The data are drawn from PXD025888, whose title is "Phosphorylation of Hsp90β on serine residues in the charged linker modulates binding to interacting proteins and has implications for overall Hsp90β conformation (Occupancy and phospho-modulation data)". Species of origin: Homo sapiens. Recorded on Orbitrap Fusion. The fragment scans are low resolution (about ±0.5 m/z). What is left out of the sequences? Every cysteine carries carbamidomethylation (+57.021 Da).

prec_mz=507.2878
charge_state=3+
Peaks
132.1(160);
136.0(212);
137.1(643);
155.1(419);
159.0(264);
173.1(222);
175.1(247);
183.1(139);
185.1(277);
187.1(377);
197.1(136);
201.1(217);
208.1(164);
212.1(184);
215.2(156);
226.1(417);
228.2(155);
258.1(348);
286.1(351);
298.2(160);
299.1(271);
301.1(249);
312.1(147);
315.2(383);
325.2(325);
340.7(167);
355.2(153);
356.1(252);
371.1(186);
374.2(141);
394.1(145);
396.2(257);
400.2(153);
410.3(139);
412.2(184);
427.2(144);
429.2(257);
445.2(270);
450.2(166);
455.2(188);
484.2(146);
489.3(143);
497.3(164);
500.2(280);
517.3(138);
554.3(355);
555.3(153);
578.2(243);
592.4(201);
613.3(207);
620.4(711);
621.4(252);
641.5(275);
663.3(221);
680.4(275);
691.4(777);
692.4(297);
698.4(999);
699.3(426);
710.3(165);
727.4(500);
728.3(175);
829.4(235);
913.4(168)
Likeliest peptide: K[+8.0142]AEIGIAMGSGTAVAK[+8.0142]
How sure: 0.99
Other candidates: none found
Modified residues: a heavy SILAC label on K1 and a heavy SILAC label on K16
Monoisotopic mass: 1518.8411 Da
Mass error: +0.3 ppm
Intensity explained: 44%
Bonds covered: 12 of 15
Order not shown by the fragments: K1-A2, E3-I4, G5-I6
Fragment assignments: 137.1: y1-H2O+, 155.1: y1+, 208.1: b2+, 226.1: y2+, 325.2: y3+, 396.2: y4+, 412.2: b8++, 450.2: b4+, 484.2: b10++, 489.3: b5-H2O+, 497.3: y5+, 554.3: y6+, 555.3: y6+ isotope, 592.4: y13++ or a6+, 620.4: b6+, 621.4: b6+ isotope, 641.5: y7+, 691.4: b7+, 698.4: y8+, 699.3: y8+ isotope, 829.4: y9+